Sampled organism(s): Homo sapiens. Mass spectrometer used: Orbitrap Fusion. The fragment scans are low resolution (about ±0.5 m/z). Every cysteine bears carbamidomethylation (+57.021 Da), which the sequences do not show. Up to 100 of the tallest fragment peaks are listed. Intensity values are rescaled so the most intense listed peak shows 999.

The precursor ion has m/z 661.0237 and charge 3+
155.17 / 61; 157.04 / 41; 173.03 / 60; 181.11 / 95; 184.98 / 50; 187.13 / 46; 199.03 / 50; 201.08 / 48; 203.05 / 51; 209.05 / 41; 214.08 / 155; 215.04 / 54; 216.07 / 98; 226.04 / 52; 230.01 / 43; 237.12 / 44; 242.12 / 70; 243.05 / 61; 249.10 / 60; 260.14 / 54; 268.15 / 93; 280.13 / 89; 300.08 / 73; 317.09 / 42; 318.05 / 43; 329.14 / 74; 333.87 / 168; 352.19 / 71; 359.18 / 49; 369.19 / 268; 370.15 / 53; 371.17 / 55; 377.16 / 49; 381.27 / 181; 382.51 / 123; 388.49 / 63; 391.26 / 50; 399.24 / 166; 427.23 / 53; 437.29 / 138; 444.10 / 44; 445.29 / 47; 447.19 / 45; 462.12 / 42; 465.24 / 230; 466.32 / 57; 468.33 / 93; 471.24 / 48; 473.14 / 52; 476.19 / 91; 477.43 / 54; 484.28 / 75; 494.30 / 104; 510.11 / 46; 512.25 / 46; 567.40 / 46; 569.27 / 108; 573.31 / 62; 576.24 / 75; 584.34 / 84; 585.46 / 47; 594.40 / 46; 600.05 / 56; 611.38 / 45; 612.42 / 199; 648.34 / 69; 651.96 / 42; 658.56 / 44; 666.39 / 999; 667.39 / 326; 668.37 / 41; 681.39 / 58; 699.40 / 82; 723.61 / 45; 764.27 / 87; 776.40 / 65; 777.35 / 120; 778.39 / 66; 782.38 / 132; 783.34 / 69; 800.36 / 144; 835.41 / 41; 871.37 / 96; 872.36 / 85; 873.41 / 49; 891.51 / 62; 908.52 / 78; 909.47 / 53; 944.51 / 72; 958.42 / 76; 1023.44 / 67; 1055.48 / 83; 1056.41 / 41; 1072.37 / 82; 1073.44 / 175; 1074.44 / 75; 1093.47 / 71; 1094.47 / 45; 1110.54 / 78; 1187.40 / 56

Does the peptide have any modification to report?
Yes, it has a heavy SILAC label on K1 and a heavy SILAC label on K18.

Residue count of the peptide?
18 residues long.

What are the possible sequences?
K(+8.01)SQIFSTASDNQPTVTIK(+8.01), 99%

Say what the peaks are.
y6	666.39
y6 M+1	667.39
y3	369.19
b4	465.24
b5	612.42
b10	1073.44
y6++	333.87
b7	800.36
b7-H2O	782.38
y7-NH3	777.35
y5	569.27
b8	871.37
y2	268.15
y4	468.33
a5	584.34
b10-H2O	1055.48
b6	699.40
y8	908.52
y10	1110.54
b9	958.42
b10 M+1	1074.44
y6-H2O	648.34
y9	1023.44
y7-NH3 M+1	778.39
y7-H2O	776.40
b4 M+1	466.32
y8 M+1	909.47
y3 M+1	370.15
y9++	512.25
b4-H2O	447.19

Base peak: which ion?
The m/z 666.39 peak is y6, meaning the last 6 residues (PTVTIK), charge 1+.

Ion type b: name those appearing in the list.
b4, b5, b6, b7, b8, b9 and b10.

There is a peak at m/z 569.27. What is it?
The ion at m/z 569.27 is y5, corresponding to the last 5 residues (TVTIK), charge 1+.

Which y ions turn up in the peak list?
y2, y3, y4, y5, y6, y8, y9 and y10.